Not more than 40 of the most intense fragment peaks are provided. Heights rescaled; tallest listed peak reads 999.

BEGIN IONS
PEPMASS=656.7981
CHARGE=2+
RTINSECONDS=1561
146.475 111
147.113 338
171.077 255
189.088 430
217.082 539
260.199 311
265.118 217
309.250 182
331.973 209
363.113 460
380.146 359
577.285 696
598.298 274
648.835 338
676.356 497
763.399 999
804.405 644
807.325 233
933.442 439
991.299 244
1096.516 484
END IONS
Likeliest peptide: TDYEQVSDDIK
Assignment confidence: confident
Other contenders: none found
Modifications: none
Calculated mass: 1311.5830 Da
Precursor error: -1.1 ppm
Intensity explained: 52%
Bond coverage: 7 of 10
Residues whose order the peaks leave open: T1-D2, S7-D9
Assignments:
mz,ion
147.113,y1+
260.199,y2+
577.285,y5+
676.356,y6+
804.405,y7+
1096.516,y9+
217.082,b2+
380.146,b3+
189.088,a2+

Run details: The sample was taken from Arabidopsis thaliana. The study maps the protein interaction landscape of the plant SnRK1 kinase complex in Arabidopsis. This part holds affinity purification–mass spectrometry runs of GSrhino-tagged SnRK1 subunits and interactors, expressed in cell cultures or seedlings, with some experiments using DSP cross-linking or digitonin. Protease used: trypsin.